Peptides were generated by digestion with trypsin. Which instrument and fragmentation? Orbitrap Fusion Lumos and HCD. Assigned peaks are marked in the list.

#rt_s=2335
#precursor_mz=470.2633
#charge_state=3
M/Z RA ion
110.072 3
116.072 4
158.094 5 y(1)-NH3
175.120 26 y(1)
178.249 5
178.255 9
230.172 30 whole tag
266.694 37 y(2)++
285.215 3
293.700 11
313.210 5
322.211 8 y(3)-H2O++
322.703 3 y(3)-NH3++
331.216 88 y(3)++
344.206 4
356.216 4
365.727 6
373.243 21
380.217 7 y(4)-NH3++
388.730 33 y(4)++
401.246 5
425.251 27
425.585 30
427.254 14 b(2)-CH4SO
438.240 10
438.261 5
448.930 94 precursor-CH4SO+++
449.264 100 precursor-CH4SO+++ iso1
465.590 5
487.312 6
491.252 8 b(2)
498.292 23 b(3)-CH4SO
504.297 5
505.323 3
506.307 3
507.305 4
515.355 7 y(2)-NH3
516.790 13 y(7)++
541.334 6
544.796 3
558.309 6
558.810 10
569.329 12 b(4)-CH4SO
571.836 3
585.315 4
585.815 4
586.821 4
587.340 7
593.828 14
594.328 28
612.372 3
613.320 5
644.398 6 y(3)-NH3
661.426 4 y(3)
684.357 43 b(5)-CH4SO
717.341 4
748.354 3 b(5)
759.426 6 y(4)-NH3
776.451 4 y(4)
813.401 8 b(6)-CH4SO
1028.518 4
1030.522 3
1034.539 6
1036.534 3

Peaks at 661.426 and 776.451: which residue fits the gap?
The difference is 115.025, which corresponds to asparagine (N) with deamidation, residue mass 115.027.

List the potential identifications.
#1 (+229.16)-M(+15.99)NAAN(+0.98)EK(+229.16)R, confident, 99%

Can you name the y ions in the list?
y1, y2, y3, y4 and y7.

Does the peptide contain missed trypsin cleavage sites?
Yes; the enzyme missed 1, after K7.

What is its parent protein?
Small ribosomal subunit protein uS19 (rpsS, B8G1X0), residues 22 to 29.